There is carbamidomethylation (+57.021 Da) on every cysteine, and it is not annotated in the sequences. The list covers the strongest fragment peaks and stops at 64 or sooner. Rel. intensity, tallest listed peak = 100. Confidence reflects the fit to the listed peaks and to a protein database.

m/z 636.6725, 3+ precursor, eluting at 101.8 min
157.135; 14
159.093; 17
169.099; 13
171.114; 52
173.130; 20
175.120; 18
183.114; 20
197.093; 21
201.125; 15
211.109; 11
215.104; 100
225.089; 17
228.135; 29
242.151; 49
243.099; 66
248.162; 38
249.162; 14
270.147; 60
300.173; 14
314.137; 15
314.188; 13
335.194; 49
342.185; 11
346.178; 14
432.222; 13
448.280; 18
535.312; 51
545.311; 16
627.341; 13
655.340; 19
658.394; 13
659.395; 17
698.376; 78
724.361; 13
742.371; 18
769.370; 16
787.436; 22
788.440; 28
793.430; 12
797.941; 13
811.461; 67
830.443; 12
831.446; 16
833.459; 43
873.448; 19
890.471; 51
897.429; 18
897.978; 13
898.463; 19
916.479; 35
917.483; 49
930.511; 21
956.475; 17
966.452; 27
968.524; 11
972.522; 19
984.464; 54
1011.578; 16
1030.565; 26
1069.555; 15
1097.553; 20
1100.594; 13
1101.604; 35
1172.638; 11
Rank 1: (+42.01)-AEAMRPAQSILYSLSTK
How sure: 0.75
Precursor neutral mass: 1906.996 Da
Peak identities: int PA (169.099), int SI-CO (173.130), int SI-H2O (183.114), int SI (201.125), a2 (215.104), b2-H2O (225.089), b2 (243.099), y2 (248.162), b3 (314.137), y3 (335.194), y4 (448.280), y5 (535.312), y6 (698.376), b7 (769.370), y14 2+ (797.941), y7 (811.461), y15 2+ (833.459), b8 (897.429), y16 2+ (897.978), b9-H2O (966.452), b9 (984.464), y9 (1011.578), a10 (1069.555), b10 (1097.553)

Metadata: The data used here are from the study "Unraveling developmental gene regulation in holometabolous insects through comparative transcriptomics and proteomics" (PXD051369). Sampled organism(s): Bombyx mori. Recorded for this sample: material: whole animal; time: egg, freshly laid (white); stage: egg. For digestion, trypsin was used. Tandem mass spectra were obtained on Orbitrap Exploris 480 by means of HCD fragmentation.